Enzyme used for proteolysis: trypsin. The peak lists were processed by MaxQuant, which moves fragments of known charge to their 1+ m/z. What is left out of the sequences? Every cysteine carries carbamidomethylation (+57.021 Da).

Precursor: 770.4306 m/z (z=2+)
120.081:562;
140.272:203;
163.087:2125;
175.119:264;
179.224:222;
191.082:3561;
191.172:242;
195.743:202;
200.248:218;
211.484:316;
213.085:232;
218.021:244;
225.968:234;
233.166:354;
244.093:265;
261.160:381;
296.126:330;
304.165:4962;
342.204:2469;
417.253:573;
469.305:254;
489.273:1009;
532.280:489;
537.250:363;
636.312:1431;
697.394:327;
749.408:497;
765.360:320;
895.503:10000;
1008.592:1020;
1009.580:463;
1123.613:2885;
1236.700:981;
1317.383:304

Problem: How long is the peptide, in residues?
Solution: Residues: 13.

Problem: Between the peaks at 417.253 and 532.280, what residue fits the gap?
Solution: The gap amounts to 115.027; the matching residue is aspartate (D) at residue mass 115.027.

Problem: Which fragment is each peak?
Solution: 895.503: y8, 304.165: b2, 191.082: b1, 1123.613: y10, 342.204: int. LLD, 163.087: a1, 636.312: int. PTSNHV, 1008.592: y9, 1236.700: y11, 417.253: b3, 120.081: Imm-F, 532.280: b4, 697.394: y6

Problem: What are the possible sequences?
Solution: (carb)-FLLDLPTSNHVLK (85%)

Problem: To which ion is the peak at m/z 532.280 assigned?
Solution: Ion b4 is the peak at m/z 532.280: the first 4 residues (FLLD), charge 1+.